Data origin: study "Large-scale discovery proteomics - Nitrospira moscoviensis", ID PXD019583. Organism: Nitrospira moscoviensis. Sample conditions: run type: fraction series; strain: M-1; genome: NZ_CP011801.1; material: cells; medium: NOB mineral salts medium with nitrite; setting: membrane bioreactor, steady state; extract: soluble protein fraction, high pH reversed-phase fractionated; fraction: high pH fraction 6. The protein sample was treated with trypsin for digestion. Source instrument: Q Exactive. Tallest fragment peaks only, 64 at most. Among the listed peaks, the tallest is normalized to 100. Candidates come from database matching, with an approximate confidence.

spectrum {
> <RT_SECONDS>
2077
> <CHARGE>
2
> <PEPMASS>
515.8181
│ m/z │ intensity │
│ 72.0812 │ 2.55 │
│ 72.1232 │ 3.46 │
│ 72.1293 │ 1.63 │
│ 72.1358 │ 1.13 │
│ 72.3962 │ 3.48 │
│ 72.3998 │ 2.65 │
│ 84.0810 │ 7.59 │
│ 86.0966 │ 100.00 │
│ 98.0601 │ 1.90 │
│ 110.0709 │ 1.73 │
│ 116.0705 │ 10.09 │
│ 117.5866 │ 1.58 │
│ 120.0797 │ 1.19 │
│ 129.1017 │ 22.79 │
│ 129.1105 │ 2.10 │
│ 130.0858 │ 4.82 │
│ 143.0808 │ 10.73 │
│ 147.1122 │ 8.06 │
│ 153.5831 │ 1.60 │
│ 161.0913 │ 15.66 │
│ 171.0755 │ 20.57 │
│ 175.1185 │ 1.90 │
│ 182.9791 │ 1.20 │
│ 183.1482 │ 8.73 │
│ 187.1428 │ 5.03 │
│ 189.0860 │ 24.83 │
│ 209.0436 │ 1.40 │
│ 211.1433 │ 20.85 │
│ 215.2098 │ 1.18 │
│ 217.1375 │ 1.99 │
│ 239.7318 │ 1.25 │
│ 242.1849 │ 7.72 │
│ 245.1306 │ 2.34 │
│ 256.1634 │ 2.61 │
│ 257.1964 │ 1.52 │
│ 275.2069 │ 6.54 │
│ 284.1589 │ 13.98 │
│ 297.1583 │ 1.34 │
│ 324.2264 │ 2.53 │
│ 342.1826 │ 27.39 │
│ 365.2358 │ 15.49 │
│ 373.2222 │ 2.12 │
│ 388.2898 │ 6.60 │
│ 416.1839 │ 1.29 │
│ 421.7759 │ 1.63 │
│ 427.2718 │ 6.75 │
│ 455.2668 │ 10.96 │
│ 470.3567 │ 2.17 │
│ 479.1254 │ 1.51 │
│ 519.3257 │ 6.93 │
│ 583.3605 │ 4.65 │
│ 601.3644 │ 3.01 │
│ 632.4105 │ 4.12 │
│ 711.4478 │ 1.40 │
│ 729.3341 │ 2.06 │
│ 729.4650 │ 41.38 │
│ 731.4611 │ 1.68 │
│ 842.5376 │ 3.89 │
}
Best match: STLPLMLKK 99%
Calculated monoisotopic mass: 1029.6256 Da; Precursor error: -3.9 ppm; Intensity explained: 83%; Backbone bonds with an ion: 7 of 8; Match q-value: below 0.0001; From protein: Uncharacterized protein (NITMOv2_0635, A0A0K2G7X3); Neutral mass: 1029.622 Da
Fragment assignments:
| m/z | ion |
|---|---|
| 147.1122 | y1 |
| 275.2069 | y2 |
| 388.2898 | y3 |
| 519.3257 | y4 |
| 632.4105 | y5 |
| 729.4650 | y6 |
| 365.2358 | y6++ |
| 842.5376 | y7 |
| 421.7759 | y7++ |
| 189.0860 | b2 |
| 129.1017 | y1-H2O |
| 130.0858 | y1-NH3 |
| 257.1964 | y2-H2O |
| 171.0755 | b2-H2O |
| 284.1589 | b3-H2O |
| 161.0913 | a2 |
| 183.1482 | int LP-CO |
| 211.1433 | int LP |
| 217.1375 | int LM-CO |
| 242.1849 | int LK |
| 245.1306 | int LM |
| 324.2264 | int LPL |
| 342.1826 | int PLM |
| 373.2222 | int MLK |
| 455.2668 | int LPLM |
| 583.3605 | int PLMLK |
| 84.0810 | Imm-K-NH3 |
| 86.0966 | Imm-L/I |